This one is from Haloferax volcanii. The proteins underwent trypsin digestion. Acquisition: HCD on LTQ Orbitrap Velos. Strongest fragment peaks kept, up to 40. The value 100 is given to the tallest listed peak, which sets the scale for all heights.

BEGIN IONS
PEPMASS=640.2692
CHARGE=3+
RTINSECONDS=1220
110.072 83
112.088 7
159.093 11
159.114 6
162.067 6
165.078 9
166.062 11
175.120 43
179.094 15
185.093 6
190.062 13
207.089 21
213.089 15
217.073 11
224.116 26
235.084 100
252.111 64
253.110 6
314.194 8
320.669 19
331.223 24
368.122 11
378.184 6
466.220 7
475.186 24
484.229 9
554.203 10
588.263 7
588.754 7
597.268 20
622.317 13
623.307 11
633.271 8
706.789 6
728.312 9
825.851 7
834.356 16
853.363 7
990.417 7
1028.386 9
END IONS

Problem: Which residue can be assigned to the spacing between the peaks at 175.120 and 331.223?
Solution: Peak-to-peak difference 156.103; matches arginine (R), residue mass 156.101.

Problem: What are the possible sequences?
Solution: NHPDFDWHDDHGDRR [secure]

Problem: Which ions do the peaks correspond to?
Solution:
110.072	imm H
112.088	imm R-NH3
159.093	imm W
175.120	y1
185.093	internal PD-CO
213.089	internal PD
224.116	a2
235.084	b2-NH3
252.111	b2
314.194	y2-NH3
320.669	y5(2+)
331.223	y2
368.122	internal HDD
378.184	y6(2+)
466.220	internal HGDR
475.186	internal PDFD
554.203	internal DWHD
588.263	y9-H2O(2+)
588.754	y9-NH3(2+)
597.268	y9(2+)
622.317	y5-H2O
623.307	y5-NH3
728.312	y11(2+)
825.851	y13-NH3(2+)
834.356	y13(2+)
853.363	y7-NH3
990.417	y8-NH3

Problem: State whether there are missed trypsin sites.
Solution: No cut occurred after R14, so the count is 1.